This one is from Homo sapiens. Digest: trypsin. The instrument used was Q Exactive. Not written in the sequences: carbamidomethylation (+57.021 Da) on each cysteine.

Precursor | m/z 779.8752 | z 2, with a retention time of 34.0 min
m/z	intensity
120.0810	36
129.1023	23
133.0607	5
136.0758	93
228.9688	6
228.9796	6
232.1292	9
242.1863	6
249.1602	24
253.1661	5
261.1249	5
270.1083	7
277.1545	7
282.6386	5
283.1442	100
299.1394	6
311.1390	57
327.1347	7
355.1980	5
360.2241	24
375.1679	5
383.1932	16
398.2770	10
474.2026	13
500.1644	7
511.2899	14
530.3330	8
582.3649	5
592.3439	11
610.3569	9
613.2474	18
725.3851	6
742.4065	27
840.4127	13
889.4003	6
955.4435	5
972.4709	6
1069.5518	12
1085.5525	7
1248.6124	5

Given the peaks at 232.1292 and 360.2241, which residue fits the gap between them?
The observed gap, 128.0949, agrees with the residue mass of lysine (K), 128.0950.

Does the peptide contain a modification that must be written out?
Modifications to report: none.

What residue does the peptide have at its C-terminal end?
N, asparagine.

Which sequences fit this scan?
FYYIDDPDGLKVN, firm

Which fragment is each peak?
120.08 F immonium
133.06 y1
136.08 Y immonium
232.13 y2
242.19 LK internal
249.16 YI-CO internal
270.11 PDG internal
277.15 YI internal
283.14 a2
299.14 YY-CO internal
311.14 b2
327.13 YY internal
360.22 y3
383.19 PDGL internal
398.28 GLKV internal
474.20 b3
511.29 PDGLK internal
530.33 y5
610.36 PDGLKV internal
725.39 y7-NH3
742.41 y7
840.41 y8-NH3
955.44 y9-NH3
972.47 y9
1085.55 y10
1248.61 y11

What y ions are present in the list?
y1, y2, y3, y5, y7, y9, y10 and y11.

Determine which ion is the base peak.
m/z 283.1442 is assigned as a2, that is, the first 2 residues (FY), charge 1+, minus CO.

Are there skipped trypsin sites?
1, after K11.